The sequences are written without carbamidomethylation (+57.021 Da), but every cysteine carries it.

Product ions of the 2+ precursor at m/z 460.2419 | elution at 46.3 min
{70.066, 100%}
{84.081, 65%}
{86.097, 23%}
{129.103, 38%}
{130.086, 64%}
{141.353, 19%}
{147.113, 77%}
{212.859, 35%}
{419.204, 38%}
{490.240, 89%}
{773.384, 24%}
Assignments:
- y1, 147.113
- b3, 419.204
- b4, 490.240
- b6, 773.384
- y1-H2O, 129.103
- y1-NH3, 130.086
- Imm-P, 70.066
- Imm-K-NH3, 84.081
Assignment: RFDAPWK, 0.98
Modified residues: none | Monoisotopic mass: 918.4712 Da | Precursor error: -2.1 ppm | Matched intensity: 87% | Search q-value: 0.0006

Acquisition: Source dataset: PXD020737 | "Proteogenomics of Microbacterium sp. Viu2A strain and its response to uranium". This one is from Microbacterium sp. Sample conditions: strain: Viu2A. Digested with trypsin. Mass spectrometer used: Q Exactive HF.